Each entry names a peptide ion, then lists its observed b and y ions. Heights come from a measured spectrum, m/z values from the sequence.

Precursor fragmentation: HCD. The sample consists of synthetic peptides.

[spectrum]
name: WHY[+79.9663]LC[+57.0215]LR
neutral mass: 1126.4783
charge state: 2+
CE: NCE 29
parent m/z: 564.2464
175.119 / 6.0 <y1+>
288.203 / 2.0 <y2+>
324.146 / 31.0 <b2+>
448.234 / 4.0 <y3+>
471.207 / 100.0 <y6++>
561.318 / 14.0 <y4+>
567.175 / 8.0 <b3+>
680.259 / 1.0 <b4+>
804.347 / 67.0 <y5+>
840.290 / 1.0 <b5+>
941.406 / 14.0 <y6+>
953.374 / 2.0 <b6+>

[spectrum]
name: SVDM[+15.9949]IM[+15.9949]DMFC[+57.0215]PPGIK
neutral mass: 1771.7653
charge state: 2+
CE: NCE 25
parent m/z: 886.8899
147.113 / 6.0 <y1+>
187.108 / 4.0 <b2+>
302.135 / 10.0 <b3+>
317.218 / 5.0 <y3+>
414.271 / 14.0 <y4+>
449.170 / 21.0 <b4+>
511.324 / 100.0 <y5+>
562.254 / 6.0 <b5+>
606.267 / 4.0 <y10++>
662.809 / 5.0 <y11++>
671.354 / 24.0 <y6+>
709.290 / 5.0 <b6+>
736.326 / 10.0 <y12++>
793.840 / 21.0 <y13++>
818.423 / 30.0 <y7+>
824.316 / 6.0 <b7+>
949.463 / 13.0 <y8+>
955.357 / 4.0 <b8+>
1064.490 / 34.0 <y9+>
1102.425 / 6.0 <b9+>
1211.526 / 44.0 <y10+>
1262.456 / 13.0 <b10+>
1324.610 / 19.0 <y11+>
1626.667 / 3.0 <b14+>

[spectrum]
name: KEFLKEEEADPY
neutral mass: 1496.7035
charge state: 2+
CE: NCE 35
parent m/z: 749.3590
182.081 / 3.0 <y1+>
258.145 / 4.0 <b2+>
279.134 / 100.0 <y2+>
394.161 / 5.0 <y3+>
405.213 / 3.0 <b3+>
518.297 / 6.0 <b4+>
552.782 / 2.0 <b9++>
610.296 / 3.0 <b10++>
646.392 / 4.0 <b5+>
775.435 / 2.0 <b6+>
904.477 / 2.0 <b7+>
1033.520 / 2.0 <b8+>
1104.557 / 2.0 <b9+>
1219.584 / 7.0 <b10+>

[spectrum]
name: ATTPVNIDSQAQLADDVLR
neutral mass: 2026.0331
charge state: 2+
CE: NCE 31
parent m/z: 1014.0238
173.092 / 5.0 <b2+>
175.119 / 27.0 <y1+>
288.203 / 11.0 <y2+>
387.271 / 27.0 <y3+>
502.298 / 28.0 <y4+>
617.325 / 20.0 <y5+>
688.362 / 38.0 <y6+>
697.388 / 5.0 <b7+>
801.446 / 32.0 <y7+>
877.458 / 34.0 <y16++>
927.981 / 6.0 <y17++>
929.505 / 26.0 <y8+>
1000.542 / 48.0 <y9+>
1128.601 / 22.0 <y10+>
1215.633 / 57.0 <y11+>
1330.660 / 100.0 <y12+>
1443.744 / 25.0 <y13+>
1557.787 / 50.0 <y14+>
1656.855 / 9.0 <y15+>
1753.908 / 14.0 <y16+>

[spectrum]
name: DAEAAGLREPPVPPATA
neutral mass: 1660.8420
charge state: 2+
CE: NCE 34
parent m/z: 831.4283
187.071 / 3.0 <b2+>
191.103 / 6.0 <y2+>
316.114 / 5.0 <b3+>
359.193 / 15.0 <y4+>
387.151 / 3.0 <b4+>
456.245 / 100.0 <y5+>
458.188 / 1.0 <b5+>
554.275 / 1.0 <b11++>
749.419 / 6.0 <y8+>
773.915 / 1.0 <y16++>
784.395 / 5.0 <b8+>
913.437 / 8.0 <b9+>
1034.563 / 2.0 <y10+>
1204.668 / 4.0 <y12+>
1206.611 / 38.0 <b12+>
1275.706 / 1.0 <y13+>
1346.743 / 1.0 <y14+>